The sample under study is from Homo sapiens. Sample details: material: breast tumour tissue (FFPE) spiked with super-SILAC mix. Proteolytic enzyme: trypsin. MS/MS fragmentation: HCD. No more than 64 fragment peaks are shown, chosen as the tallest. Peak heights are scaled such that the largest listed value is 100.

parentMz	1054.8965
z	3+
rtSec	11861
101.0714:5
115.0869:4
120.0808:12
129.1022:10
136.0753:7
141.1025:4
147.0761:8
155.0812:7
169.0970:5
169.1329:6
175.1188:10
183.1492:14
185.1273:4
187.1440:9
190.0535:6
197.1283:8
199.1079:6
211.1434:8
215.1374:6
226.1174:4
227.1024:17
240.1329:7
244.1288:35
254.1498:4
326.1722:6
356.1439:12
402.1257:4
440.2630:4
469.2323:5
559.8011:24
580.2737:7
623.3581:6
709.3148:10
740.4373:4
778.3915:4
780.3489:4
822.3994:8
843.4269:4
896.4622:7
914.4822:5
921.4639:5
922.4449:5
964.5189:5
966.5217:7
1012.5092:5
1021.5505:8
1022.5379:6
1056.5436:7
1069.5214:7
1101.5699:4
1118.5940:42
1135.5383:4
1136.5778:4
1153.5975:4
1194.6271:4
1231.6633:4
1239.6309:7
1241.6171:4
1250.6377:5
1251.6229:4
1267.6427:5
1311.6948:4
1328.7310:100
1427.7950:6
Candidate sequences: {"QYKLFYAPAAGGPEELVPIPGNTNYAILR": 0.90}
Molecular formula: C148H224N36O41; Calculated monoisotopic mass: 3161.6550 Da; Protein's organism: Homo sapiens; Residues whose order the peaks leave open: Q1-A7, P8-A10, P13-L16, N22-L28
Labelled peaks:
101.07: a1
120.08: Imm-F
136.08: Imm-Y
141.10: int. AP-CO
155.08: int. GP
169.10: int. AP
169.13: int. VP-CO
175.12: y1
183.15: int. PI-CO
185.13: int. AI
197.13: int. VP
199.11: int. PE-CO
211.14: int. PI
227.10: int. PE
240.13: int. APA
356.14: int. PEE
469.23: int. PEEL
559.80: y10++
896.46: b7-H2O
914.48: b7
964.52: y8
1021.55: y9
1101.57: y10-NH3
1118.59: y10
1136.58: b10-NH3
1153.60: b10
1231.66: y11
1267.64: b12
1311.69: y12-NH3
1328.73: y12
1427.80: y13